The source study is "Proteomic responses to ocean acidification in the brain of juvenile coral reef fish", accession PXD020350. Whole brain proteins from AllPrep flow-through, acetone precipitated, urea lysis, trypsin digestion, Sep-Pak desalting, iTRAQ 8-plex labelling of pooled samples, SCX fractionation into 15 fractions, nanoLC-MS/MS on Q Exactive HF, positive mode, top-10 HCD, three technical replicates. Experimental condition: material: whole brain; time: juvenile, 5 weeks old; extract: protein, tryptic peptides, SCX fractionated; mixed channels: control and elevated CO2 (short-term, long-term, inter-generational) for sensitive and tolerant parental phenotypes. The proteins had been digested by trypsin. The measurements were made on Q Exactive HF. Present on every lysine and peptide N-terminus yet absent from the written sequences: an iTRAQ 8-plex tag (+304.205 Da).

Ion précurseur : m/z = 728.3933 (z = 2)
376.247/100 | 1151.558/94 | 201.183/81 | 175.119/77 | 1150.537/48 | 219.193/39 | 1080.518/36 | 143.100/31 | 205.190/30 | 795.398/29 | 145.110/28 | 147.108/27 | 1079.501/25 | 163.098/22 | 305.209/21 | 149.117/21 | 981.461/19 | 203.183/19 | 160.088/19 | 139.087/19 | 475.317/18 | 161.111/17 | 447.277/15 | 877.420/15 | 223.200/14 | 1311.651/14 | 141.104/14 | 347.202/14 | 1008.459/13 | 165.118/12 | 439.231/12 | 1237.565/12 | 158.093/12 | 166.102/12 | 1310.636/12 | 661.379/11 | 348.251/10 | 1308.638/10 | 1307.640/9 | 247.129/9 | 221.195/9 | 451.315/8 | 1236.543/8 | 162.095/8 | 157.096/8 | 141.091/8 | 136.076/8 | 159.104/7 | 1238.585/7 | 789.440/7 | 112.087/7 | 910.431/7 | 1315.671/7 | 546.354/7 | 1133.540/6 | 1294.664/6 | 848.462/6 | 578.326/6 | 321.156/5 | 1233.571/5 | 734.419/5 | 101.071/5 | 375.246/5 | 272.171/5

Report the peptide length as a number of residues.
Peptide length = 10 residues.

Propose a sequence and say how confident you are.
AVADQVETYR, almost certain

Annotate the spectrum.
101.071: imm Q; 112.087: imm R-NH3; 136.076: imm Y; 158.093: y1-NH3; 175.119: y1; 305.209: cleaved tag; 321.156: y2-NH3; 348.251: a1; 376.247: b1; 439.231: y3; 475.317: b2; 546.354: b3; 661.379: b4; 789.440: b5; 795.398: y6; 910.431: y7; 981.461: y8